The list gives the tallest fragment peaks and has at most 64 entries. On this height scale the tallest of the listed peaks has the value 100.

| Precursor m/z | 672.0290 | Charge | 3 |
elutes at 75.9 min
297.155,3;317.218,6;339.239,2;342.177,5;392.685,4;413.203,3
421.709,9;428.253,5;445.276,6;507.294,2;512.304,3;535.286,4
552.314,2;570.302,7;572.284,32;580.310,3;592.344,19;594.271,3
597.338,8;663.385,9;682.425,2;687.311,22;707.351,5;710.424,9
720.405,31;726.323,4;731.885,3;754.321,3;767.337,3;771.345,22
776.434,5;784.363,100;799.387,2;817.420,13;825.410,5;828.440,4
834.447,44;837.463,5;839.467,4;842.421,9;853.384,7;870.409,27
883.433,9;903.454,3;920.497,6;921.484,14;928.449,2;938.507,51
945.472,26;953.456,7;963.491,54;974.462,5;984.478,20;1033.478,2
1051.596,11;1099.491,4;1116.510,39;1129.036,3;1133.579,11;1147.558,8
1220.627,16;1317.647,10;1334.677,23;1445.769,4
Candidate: LGGNPLKNSGIENGAFQGLK (very strong)
Formula: C88H144N26O28 | Monoisotopic mass: 2013.0643 Da | Precursor error: +0.4 ppm | Cleavages seen: 12 of 19 | Protein: Decorin (Dcn, P28654) | Organism: Mus musculus | Neutral mass: 2013.065 Da | Termini: one end was not made by the enzyme | Stretches of unproven order: L1-N4, P5-L6, S9-G10, G18-K20
Peak annotations:
317.218 → y3
445.276 → y4
592.344 → y5
663.385 → y6
720.405 → y7
834.447 → y8
963.491 → y9
1220.627 → y12
1334.677 → y13
731.885 → y14++
342.177 → b4
552.314 → b6
938.507 → b10
1051.596 → b11
428.253 → y4-NH3
817.420 → y8-NH3
945.472 → y9-H2O
1317.647 → y13-NH3
828.440 → y16-NH3++
535.286 → b6-NH3
776.434 → b8-H2O
920.497 → b10-H2O
921.484 → b10-NH3
339.239 → int. PLK
597.338 → int. PLKNSG

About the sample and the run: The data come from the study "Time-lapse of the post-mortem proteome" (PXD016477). Sample organism: Mus musculus. Protein digestion was performed with trypsin. These spectra were measured on Q Exactive.